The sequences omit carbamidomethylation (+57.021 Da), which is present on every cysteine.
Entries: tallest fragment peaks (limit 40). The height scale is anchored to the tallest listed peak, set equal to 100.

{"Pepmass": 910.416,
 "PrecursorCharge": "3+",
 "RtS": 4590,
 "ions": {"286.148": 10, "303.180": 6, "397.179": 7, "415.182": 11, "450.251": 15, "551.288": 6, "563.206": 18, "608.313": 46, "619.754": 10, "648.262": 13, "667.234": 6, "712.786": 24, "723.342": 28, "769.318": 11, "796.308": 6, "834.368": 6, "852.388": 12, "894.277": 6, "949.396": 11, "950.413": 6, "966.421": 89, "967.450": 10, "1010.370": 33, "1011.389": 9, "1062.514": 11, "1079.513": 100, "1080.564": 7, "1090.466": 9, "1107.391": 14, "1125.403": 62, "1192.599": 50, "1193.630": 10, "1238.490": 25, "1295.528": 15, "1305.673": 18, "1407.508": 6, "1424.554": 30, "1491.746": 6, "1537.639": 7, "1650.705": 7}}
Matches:
#1 NGQDHDEDVDLGELIINEDGTFQR: 0.75
#2 NGQDHDEDVDLGEIIINEDGTFQR: 0.25
These differ only by I and L, which have the same mass.
Peaks accounted for for the leading candidate:
286.148	y(2)-NH3
303.180	y(2)
415.182	DLGE internal
450.251	y(3)
551.288	y(4)
563.206	b(10)^2
608.313	y(5)
619.754	b(11)^2
648.262	b(12)^2
667.234	b(6)
712.786	b(13)^2
723.342	y(6)
769.318	b(14)^2
834.368	y(7)-H2O
852.388	y(7)
894.277	b(8)-NH3
949.396	y(8)-NH3
966.421	y(8)
1010.370	b(9)
1079.513	y(9)
1107.391	b(10)-H2O
1125.403	b(10)
1192.599	y(10)
1238.490	b(11)
1295.528	b(12)
1305.673	y(11)
1407.508	b(13)-NH3
1424.554	b(13)
1491.746	y(13)
1537.639	b(14)
1650.705	b(15)

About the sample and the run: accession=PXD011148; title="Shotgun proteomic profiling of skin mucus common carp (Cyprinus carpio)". Origin (species): Cyprinus carpio. Sample conditions: material: skin mucus; treatment: non-exposed control; group: non-exposed control. Protein digestion was performed with trypsin. Measurements were performed with TripleTOF 5600 as the instrument.